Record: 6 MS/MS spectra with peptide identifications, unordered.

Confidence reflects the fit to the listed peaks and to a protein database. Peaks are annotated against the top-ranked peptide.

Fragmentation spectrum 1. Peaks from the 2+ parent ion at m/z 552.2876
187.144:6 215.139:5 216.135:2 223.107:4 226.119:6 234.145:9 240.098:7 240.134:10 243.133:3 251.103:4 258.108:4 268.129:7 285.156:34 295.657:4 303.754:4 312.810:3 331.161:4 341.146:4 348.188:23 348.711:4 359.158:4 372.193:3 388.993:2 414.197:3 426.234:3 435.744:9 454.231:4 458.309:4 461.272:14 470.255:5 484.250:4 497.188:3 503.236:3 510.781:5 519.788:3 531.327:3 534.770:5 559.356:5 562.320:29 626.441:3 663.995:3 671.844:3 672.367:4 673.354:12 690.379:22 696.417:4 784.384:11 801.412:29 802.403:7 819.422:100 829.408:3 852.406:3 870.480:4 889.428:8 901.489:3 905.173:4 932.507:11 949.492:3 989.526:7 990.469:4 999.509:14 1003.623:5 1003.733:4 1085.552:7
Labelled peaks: 819.422: y7; 285.156: b3; 801.412: y7-H2O; 562.320: y5; 348.188: y3; 690.379: y6; 461.272: y4; 673.354: y6-NH3; 932.507: y8; 234.145: y2; 268.129: b3-NH3; 989.526: y9; 240.098: int(EQ-H2O); 187.144: int(TI-CO); 215.139: int(TI); 341.146: int(EQT-H2O); 331.161: y3-NH3; 258.108: int(EQ); 672.367: y6-H2O; 359.158: int(EQT); 243.133: int(IE); 414.197: b4; 216.135: y2-H2O
Rank 1: NGIEQTINSK, 99%
Backbone bonds with an ion: 8 of 9

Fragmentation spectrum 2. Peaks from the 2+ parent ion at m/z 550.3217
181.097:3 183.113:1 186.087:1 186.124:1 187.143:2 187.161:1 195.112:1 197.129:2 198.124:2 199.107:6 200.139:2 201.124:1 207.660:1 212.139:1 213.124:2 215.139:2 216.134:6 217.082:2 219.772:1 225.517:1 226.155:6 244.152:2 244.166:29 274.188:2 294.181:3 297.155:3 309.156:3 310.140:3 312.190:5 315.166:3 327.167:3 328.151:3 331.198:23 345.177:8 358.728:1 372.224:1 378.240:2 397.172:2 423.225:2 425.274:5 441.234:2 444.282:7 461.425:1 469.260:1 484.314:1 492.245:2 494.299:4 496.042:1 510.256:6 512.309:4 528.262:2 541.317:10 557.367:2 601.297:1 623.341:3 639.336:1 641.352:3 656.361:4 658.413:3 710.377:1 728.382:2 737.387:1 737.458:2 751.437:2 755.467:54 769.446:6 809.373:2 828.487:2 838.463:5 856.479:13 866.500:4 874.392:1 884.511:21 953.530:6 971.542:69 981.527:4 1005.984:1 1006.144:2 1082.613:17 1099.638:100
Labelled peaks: 1099.638: parent; 971.542: y9; 755.467: y7; 244.166: y2; 331.198: y3; 884.511: y8; 856.479: b8; 541.317: parent-H2O^2; 345.177: b3; 444.282: y4; 769.446: b7; 226.155: y2-H2O; 216.134: b2; 953.530: b9; 199.107: b2-NH3; 312.190: int(PTI); 838.463: b8-H2O; 425.274: int(PTII); 866.500: y8-H2O; 656.361: b6; 512.309: int(PTIIS); 328.151: b3-NH3; 327.167: b3-H2O; 658.413: y6; 294.181: int(PTI-H2O); 198.124: b2-H2O; 557.367: y5; 751.437: b7-H2O; 737.458: y7-H2O; 197.129: int(TI-H2O); 215.139: int(TI); 187.143: int(TI-CO); 828.487: a8; 217.082: int(SE); 441.234: int(EPTI); 378.240: y7^2; 201.124: int(IS); 639.336: b6-NH3; 183.113: int(IS-H2O)
Rank 1: KSEPTIISPK, 99%
Backbone bonds with an ion: 9 of 9

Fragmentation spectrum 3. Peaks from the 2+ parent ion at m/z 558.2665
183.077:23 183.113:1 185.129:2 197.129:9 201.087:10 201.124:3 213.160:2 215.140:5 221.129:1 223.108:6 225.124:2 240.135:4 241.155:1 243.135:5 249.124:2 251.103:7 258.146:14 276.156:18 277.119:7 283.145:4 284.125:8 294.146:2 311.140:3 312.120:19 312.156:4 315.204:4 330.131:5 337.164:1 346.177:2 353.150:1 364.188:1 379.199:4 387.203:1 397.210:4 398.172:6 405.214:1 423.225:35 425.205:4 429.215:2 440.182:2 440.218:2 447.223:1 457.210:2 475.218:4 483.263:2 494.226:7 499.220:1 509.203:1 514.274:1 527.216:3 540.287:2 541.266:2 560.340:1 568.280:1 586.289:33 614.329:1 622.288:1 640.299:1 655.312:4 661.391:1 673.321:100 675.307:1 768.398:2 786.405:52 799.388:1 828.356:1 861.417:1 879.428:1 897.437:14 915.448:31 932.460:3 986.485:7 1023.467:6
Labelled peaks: 673.321: y5; 786.405: y6; 423.225: y3; 586.289: y4; 915.448: y7; 183.077: b2-H2O; 312.120: b3-H2O; 276.156: y2; 897.437: y7-H2O; 258.146: y2-H2O; 201.087: b2; 986.485: y8; 277.119: int(FE); 251.103: int(SY); 398.172: int(SYF); 223.108: int(SY-CO); 330.131: b3; 215.140: int(EL-CO); 243.135: int(EL); 655.312: y5-H2O; 425.205: b4-H2O; 283.145: int(YF-CO); 527.216: int(SYFE); 201.124: int(LS); 311.140: int(YF); 768.398: y6-H2O; 440.182: int(YFE); 249.124: int(FE-CO); 225.124: int(EL-H2O); 346.177: int(LSY-H2O); 337.164: y5^2; 405.214: y3-H2O; 364.188: int(LSY); 183.113: int(LS-H2O); 568.280: y4-H2O
Rank 1: EAELSYFEK, 99%
Backbone bonds with an ion: 7 of 8

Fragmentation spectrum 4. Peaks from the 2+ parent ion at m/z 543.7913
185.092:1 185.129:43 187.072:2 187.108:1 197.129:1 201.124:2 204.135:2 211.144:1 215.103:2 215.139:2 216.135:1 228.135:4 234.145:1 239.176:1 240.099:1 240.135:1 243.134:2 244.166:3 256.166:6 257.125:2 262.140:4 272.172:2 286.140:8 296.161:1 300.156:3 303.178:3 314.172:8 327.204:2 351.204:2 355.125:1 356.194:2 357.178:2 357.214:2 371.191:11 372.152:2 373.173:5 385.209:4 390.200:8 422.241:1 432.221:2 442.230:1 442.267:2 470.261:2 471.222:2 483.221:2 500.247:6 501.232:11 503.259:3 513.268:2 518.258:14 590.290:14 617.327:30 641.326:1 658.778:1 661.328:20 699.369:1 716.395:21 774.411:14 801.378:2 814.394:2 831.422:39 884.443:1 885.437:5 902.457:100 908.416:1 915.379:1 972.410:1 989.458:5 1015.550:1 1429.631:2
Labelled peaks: 902.457: y8; 185.129: b2; 831.422: y7; 617.327: y5; 716.395: y6; 518.258: y4; 371.191: b4; 501.232: y4-NH3; 286.140: int(ADV); 390.200: y3; 314.172: int(DVV); 256.166: b3; 500.247: y4-H2O; 373.173: y3-NH3; 885.437: y8-NH3; 385.209: int(ADVV); 228.135: int(VQ); 262.140: y2; 300.156: int(LAD); 372.152: int(QQD); 442.267: a5; 470.261: b5; 187.072: int(AD); 257.125: int(QQ); 327.204: int(VVQ); 471.222: int(VQQD); 215.103: int(DV); 356.194: int(VQQ); 814.394: y7-NH3; 884.443: y8-H2O; 187.108: int(DV-CO); 699.369: y6-NH3; 1015.550: y9; 442.230: int(DVVQ)
Rank 1: ALADVVQQDK, 99%
Backbone bonds with an ion: 8 of 9

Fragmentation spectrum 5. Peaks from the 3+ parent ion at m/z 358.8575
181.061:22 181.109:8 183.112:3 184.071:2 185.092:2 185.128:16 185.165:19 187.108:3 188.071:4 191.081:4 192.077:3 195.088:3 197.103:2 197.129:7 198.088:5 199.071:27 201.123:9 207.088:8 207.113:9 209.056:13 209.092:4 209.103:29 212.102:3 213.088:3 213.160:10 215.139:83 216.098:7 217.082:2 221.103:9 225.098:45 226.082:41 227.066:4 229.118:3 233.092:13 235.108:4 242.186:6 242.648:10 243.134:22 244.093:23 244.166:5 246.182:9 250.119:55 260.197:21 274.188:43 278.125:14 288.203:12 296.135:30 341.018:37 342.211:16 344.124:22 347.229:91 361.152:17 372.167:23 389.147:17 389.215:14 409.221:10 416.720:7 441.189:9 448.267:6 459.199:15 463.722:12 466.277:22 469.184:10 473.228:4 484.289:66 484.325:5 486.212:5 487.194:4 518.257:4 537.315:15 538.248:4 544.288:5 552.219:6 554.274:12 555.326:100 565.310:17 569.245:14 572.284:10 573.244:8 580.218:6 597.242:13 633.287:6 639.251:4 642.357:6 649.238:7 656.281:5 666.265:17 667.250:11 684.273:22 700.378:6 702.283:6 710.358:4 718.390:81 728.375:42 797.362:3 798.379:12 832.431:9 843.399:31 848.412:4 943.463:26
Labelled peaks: 555.326: y5; 347.229: y3; 215.139: a2; 718.390: y6; 484.289: y4; 296.135: int(AHS); 943.463: y8-H2O; 372.167: int(YAH); 243.134: b2; 466.277: y4-H2O; 260.197: y2; 537.315: y5-H2O; 459.199: int(YAHS); 278.125: int(AHS-H2O); 242.648: y4^2; 409.221: int(AHSL); 832.431: y7; 416.720: y7^2; 700.378: y6-H2O; 242.186: y2-H2O; 486.212: int(NYAH); 797.362: b7-H2O
Rank 1: LENYAHSLK, 99%
Backbone bonds with an ion: 6 of 8

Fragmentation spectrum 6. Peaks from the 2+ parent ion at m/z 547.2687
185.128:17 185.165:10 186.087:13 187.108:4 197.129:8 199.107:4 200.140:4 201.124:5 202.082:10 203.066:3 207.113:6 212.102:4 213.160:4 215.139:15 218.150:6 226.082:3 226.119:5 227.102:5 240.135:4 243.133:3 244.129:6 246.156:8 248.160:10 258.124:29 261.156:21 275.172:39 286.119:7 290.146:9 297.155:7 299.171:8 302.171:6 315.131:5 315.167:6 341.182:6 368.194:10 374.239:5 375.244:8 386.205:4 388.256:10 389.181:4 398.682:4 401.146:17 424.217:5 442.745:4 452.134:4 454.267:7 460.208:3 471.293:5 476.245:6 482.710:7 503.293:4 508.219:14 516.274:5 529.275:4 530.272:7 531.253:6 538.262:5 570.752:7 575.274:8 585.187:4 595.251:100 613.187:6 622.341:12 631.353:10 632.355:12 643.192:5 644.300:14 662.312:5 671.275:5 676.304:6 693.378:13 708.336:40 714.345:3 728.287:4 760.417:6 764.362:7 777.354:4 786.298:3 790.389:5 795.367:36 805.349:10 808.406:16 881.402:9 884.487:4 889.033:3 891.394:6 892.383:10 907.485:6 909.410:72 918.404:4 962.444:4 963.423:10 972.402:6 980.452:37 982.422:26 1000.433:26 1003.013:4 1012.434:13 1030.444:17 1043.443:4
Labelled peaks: 595.251: y5; 909.410: y8; 708.336: y6; 980.452: y9; 795.367: y7; 185.128: b2; 508.219: y4; 963.423: y9-NH3; 368.194: b4-H2O; 892.383: y8-NH3; 290.146: y2; 299.171: b3; 297.155: int(NSI-H2O); 315.167: int(NSI); 891.394: y8-H2O; 538.262: parent-H2O^2; 386.205: b4; 777.354: y7-H2O; 389.181: y7-H2O^2; 962.444: y9-H2O
Rank 1: LANSISSMDR, 99%
Backbone bonds with an ion: 7 of 9

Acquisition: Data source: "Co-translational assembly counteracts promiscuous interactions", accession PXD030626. Species: Saccharomyces cerevisiae. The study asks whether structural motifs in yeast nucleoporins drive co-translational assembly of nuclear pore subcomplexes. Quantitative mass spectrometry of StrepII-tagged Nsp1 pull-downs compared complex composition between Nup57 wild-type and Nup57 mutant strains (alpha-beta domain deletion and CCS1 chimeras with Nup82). Strep-Tactin affinity pull-down eluates reduced (TCEP), alkylated (IAA), S-trap tryptic digestion, OASIS desalting; nano-LC C18 (50 cm) 90 min gradient, data-dependent HCD on Orbitrap Fusion Lumos. Experimental condition: material: affinity pull-down eluate. Digested with trypsin. The measurements were made on Orbitrap Fusion Lumos. These are deconvoluted peaks, so an ion of higher charge, the precursor included, can appear at its 1+ m/z.